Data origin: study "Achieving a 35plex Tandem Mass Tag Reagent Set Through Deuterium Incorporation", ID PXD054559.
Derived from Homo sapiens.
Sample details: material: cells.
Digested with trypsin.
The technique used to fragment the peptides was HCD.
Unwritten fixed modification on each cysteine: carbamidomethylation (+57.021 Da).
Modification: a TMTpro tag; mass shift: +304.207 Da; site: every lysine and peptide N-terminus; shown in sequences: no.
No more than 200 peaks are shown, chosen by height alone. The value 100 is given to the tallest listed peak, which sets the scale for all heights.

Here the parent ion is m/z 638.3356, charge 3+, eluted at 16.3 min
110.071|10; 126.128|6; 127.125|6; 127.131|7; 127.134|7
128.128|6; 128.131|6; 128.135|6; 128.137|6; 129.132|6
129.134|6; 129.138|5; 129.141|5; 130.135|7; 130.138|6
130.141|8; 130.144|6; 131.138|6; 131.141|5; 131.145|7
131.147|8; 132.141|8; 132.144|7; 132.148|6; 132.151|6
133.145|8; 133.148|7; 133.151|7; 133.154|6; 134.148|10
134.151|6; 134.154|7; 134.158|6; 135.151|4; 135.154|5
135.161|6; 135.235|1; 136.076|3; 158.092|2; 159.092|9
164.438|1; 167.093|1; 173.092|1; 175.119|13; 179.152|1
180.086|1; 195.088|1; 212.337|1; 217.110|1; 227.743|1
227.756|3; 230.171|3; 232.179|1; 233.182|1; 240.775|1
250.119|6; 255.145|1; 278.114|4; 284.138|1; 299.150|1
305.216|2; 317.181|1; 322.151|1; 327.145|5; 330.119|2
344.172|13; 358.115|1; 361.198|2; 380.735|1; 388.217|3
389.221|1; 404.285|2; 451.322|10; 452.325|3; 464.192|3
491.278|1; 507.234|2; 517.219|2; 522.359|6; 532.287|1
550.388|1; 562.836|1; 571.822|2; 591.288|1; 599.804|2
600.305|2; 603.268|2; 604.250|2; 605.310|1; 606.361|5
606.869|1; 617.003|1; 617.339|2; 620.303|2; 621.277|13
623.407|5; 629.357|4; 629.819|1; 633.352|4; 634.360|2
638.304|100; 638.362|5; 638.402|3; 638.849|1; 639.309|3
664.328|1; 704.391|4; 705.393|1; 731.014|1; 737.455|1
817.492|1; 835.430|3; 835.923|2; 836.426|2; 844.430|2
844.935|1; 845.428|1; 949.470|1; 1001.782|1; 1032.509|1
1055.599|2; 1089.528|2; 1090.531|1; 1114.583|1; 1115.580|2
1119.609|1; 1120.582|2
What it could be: {"VNDAMNM(ox)GHTAK": "confident, 98%"}
Modified residues: oxidation on M7
Theoretical neutral mass: 1911.9792 Da
Mass error: +3.0 ppm
Intensity explained: 52%
Cleavages seen: 10 of 11
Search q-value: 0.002
From protein: Ubiquinone biosynthesis protein COQ9, mitochondrial (COQ9, O75208)
Taxon: Homo sapiens
Neutral mass: 1911.985 Da
Residues whose order the peaks leave open: N2-D3
Peak annotations:
- imm. H, 110.071
- reporter, 134.148
- y1, 451.322
- reporter, 132.141
- reporter, 133.145
- reporter, 131.147
- reporter, 130.141
- reporter, 134.154
- reporter, 131.145
- reporter, 130.135
- reporter, 133.148
- reporter, 132.144
- reporter, 127.131
- reporter, 133.151
- reporter, 127.134
- reporter, 128.135
- reporter, 134.151
- reporter, 127.125
- reporter, 129.132
- reporter, 128.137
- reporter, 133.154
- reporter, 126.128
- reporter, 130.144
- reporter, 131.138
- reporter, 130.138
- reporter, 128.131
- reporter, 129.134
- reporter, 132.151
- reporter, 134.158
- reporter, 128.128
- reporter, 132.148
- y2, 522.359
- reporter, 135.161
- reporter, 129.141
- y3, 623.407
- reporter, 131.141
- reporter, 135.154
- reporter, 129.138
- reporter, 135.151
- b3, 633.352
- b4, 704.391
- b5, 835.430
- y1 isotope, 452.325
- whole tag, 305.216
- b1, 404.285
- b5 isotope, 836.426
- prec-CH4SO 3+ isotope, 617.339
- b3 isotope, 634.360
- y4 2+, 380.735
- y5, 817.492
- b6, 949.470
- y8 2+, 605.310
- prec-CH4SO 3+, 617.003
- b4 isotope, 705.393
- b7-CH4SO, 1032.509